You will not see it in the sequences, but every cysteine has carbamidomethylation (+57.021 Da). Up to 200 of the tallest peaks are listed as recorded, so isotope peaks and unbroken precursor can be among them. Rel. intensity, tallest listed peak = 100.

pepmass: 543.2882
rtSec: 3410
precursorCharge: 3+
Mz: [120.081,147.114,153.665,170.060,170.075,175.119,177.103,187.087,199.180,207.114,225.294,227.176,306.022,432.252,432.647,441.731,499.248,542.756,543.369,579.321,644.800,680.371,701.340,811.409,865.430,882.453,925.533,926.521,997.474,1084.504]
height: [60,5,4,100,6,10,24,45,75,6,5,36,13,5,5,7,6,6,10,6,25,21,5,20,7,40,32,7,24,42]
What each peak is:
ion	m/z
y1	175.119
y3	432.252
y4	579.321
y5	680.371
y6	811.409
y7	882.453
y7++	441.731
y8	997.474
y8++	499.248
y9	1084.504
y11++	644.800
y12++	701.340
b2	227.176
y7-NH3	865.430
a2	199.180
imm(F)	120.081
Match: LLLGFSDAMTFKER
Reliability: 0.50
Also possible: ILLGFSDAMTFKER, probability 0.50
Leucine and isoleucine cannot be told apart here.
Observed mass: 1626.843 Da

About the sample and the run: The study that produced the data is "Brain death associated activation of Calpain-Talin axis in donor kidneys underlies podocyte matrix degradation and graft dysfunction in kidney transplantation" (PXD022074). Taxon: Homo sapiens. Experimental condition: run type: fraction series; material: kidney cortex biopsy, pooled; fraction: gel slice 13. Cleavage enzyme: trypsin. The instrument used was Q Exactive HF.